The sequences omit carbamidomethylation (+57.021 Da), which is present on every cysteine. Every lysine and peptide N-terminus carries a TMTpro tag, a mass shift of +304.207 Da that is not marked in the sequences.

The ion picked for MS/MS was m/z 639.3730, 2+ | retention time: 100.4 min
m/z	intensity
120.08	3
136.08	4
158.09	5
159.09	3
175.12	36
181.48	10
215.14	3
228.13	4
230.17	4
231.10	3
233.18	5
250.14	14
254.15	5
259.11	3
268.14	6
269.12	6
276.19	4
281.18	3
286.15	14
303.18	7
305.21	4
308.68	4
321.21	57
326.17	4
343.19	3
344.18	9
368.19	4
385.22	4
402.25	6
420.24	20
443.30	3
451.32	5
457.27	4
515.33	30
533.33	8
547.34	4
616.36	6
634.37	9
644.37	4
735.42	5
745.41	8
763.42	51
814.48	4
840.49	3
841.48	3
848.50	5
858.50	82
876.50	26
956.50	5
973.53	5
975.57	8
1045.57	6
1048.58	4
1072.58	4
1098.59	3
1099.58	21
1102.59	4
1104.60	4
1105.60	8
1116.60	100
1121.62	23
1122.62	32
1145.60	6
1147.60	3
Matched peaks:
- 175.12: y1 +R
- 303.18: y2 +Q
- 402.25: y3 +V
- 515.33: y4 +L
- 644.37: y5 +E
- 745.41: y6 +T
- 858.50: y7 +L
- 420.24: b1 +D
- 533.33: b2 +L
- 634.37: b3 +T
- 763.42: b4 +E
- 876.50: b5 +L
- 975.57: b6 +V
- 158.09: y1-NH3
- 286.15: y2-NH3
- 385.22: y3-NH3
- 840.49: y7-H2O
- 841.48: y7-NH3
- 616.36: b3-H2O
- 735.42: a4
- 848.50: a5
- 215.14: int. LT
- 228.13: int. VQ
- 231.10: int. TE
- 326.17: int. LTE-H2O
- 344.18: int. LTE
- 457.27: int. LTEL
- 305.21: whole tag
Call: DLTELVQR
Estimated probability: 99%
Other possibilities: -
Molecular formula: C49[13C]7H97N13[15N]2O18 | Monoisotopic mass: 1276.7312 Da | Precursor mass error: +0.2 ppm | Explained intensity: 49% | Cleavages seen: 7 of 7 | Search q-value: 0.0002

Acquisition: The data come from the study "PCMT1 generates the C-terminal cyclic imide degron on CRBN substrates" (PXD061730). The study's record names Homo sapiens and Mus musculus. Experimental condition: run type: fraction series; material: hippocampus; tmt channels: wild type and Crbn knockout mice (4 each); fraction: 4. Digested with trypsin. The mass spectrometer used was Orbitrap Eclipse, with HCD as the fragmentation method.